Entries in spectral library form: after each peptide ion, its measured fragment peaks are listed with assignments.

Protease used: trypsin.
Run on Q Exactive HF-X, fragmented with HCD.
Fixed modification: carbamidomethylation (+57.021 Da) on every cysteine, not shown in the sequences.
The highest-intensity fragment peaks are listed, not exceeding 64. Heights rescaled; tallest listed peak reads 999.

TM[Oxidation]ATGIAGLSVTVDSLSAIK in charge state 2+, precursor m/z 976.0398
129.104 ... 157 (y1-18)
136.078 ... 176
147.115 ... 157 (y1)
150.057 ... 117
151.065 ... 102
157.099 ... 90
169.100 ... 94
183.152 ... 127
185.094 ... 105 (b2-64)
186.090 ... 175
212.106 ... 106
214.056 ... 355
249.094 ... 767 (b2)
256.133 ... 105 (b3-64)
260.201 ... 106 (y2)
283.144 ... 187
302.121 ... 119 (b3-18)
320.132 ... 549 (b3)
331.240 ... 90 (y3)
354.182 ... 94
403.170 ... 188 (b4-18)
418.272 ... 228 (y4)
421.181 ... 270 (b4)
460.192 ... 280 (b5-18)
478.203 ... 261 (b5)
490.242 ... 119
509.279 ... 160
527.289 ... 230 (b6-64)
545.283 ... 88
563.294 ... 366 (a6)
573.278 ... 348 (b6-18)
580.318 ... 107
591.289 ... 300 (b6)
598.329 ... 105 (b7-64)
618.394 ... 276 (y6)
634.332 ... 95 (a7)
644.316 ... 238 (b7-18)
662.326 ... 140 (b7)
701.337 ... 105 (b8-18)
704.310 ... 102
733.417 ... 244 (y7)
814.427 ... 115 (b9-18)
826.441 ... 113
832.474 ... 166
858.455 ... 707
858.785 ... 916
859.115 ... 642
859.440 ... 216
933.540 ... 417 (y9)
1032.608 ... 234 (y10)
1119.642 ... 745 (y11)
1141.078 ... 102
1213.614 ... 86
1214.093 ... 106
1232.728 ... 183 (y12)
1238.651 ... 86
1267.598 ... 91
1287.166 ... 373
1289.750 ... 890 (y13)
1360.787 ... 999 (y14)
1473.876 ... 111 (y15)
1530.895 ... 218 (y16)
1631.953 ... 122 (y17)
1702.983 ... 104 (y18)
ID confidence: 99%

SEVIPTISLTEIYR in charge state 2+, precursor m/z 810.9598
132.515 ... 42
136.078 ... 47 (imm. Y)
171.115 ... 34
175.121 ... 77 (y1)
183.152 ... 326
185.167 ... 48
189.090 ... 46 (a2)
199.111 ... 58
211.147 ... 535
217.085 ... 636 (b2)
243.137 ... 55
251.106 ... 187
279.101 ... 102
282.185 ... 54
288.160 ... 48 (a3)
294.185 ... 39
296.238 ... 40
316.155 ... 893 (b3)
324.233 ... 236
342.207 ... 54 (internal-EVI)
376.155 ... 266
395.272 ... 50
401.246 ... 45 (a4)
425.286 ... 42
429.242 ... 72 (b4)
439.263 ... 62 (internal-EVIP)
453.277 ... 409
461.243 ... 44
489.241 ... 141
503.301 ... 71
518.286 ... 34
524.354 ... 49
552.347 ... 211
574.331 ... 34
596.842 ... 129 (y10^2)
602.328 ... 45
623.386 ... 49
634.344 ... 62
637.401 ... 53
672.380 ... 150
681.369 ... 57 (y5)
719.426 ... 44
731.371 ... 35
735.393 ... 114
792.414 ... 609
794.453 ... 35 (y6)
822.494 ... 265
881.485 ... 138 (y7)
886.494 ... 545
891.483 ... 339
921.562 ... 39
985.566 ... 85
994.568 ... 72 (y8)
1002.518 ... 45
1020.528 ... 620
1050.611 ... 50
1095.625 ... 68 (y9)
1114.608 ... 98
1133.615 ... 349
1192.673 ... 999 (y10)
1227.693 ... 43
1246.699 ... 84
1305.755 ... 42 (y11)
1343.755 ... 101
ID confidence: 99%